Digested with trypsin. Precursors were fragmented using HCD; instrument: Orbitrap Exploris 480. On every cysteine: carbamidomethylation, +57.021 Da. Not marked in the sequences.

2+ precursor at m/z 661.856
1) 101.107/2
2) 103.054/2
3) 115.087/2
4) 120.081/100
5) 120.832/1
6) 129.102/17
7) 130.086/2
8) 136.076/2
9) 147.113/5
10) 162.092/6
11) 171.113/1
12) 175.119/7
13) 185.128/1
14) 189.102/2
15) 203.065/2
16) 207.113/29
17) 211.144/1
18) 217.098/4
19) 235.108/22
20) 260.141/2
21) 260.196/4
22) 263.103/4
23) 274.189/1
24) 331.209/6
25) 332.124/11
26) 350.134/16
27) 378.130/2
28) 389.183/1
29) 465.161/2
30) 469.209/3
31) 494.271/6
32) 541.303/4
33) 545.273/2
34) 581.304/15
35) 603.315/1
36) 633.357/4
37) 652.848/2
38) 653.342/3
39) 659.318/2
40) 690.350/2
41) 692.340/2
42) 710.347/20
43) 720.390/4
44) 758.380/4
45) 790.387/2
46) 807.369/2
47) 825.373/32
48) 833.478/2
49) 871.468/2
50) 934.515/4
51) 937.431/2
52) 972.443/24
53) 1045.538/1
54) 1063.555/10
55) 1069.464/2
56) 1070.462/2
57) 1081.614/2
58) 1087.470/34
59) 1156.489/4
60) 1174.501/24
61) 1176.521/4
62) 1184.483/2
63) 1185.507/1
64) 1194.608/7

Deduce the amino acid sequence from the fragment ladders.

The precursor at m/z 661.856, charge 2+, has a neutral mass of 1321.697 Da.

y series read C-terminus first; origin at water plus a proton (19.018):
y1 147.113: +128.095 = K
y2 260.196: +113.083 = L/I
y 633.357: +373.161 = an unread stretch
y 720.390: +87.033 = S
y 833.478: +113.088 = L/I
y 934.515: +101.037 = T
y 1063.555: +129.040 = E
y 1194.608: +131.053 = M
From the final y ion to the whole peptide (MH+): 128.10 = K

b series, read from the N-terminus, starting from a proton (1.007):
b2 260.141: +259.134 = a gap consistent with K + M
b3 389.183: +129.042 = E
b5 603.315: +214.132 = a gap consistent with L/I + T
b6 690.350: +87.035 = S

From these steps alone: KMETLS{373.161}LK. Leu and Ile weigh the same, so both are written L.

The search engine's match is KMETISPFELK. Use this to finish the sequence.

Gap 373.161 -> PFE (373.164)
Total: 1321.695 Da calculated, 1321.697 Da from the precursor.

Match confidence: very strong, 99%
Labelled peaks: 101.107 [a1] | 120.081 [F immonium] | 129.102 [y1-H2O] | 130.086 [y1-NH3] | 147.113 [y1] | 260.141 [b2] | 260.196 [y2] | 389.183 [b3] | 603.315 [b5] | 633.357 [y5] | 652.848 [prec-H2O++] | 653.342 [prec-NH3++] | 690.350 [b6] | 720.390 [y6] | 833.478 [y7] | 934.515 [y8] | 1045.538 [y9-H2O] | 1063.555 [y9] | 1194.608 [y10]
Likely co-fragmented peptide: FSDFDESYGVR/2 at m/z 661.29, with 175.119 [y1] | 235.108 [b2] | 274.189 [y2] | 331.209 [y3] | 350.134 [b3] | 494.271 [y4] | 581.304 [y5] | 710.347 [y6] | 825.373 [y7] | 972.443 [y8] | 1087.470 [y9] | 1174.501 [y10]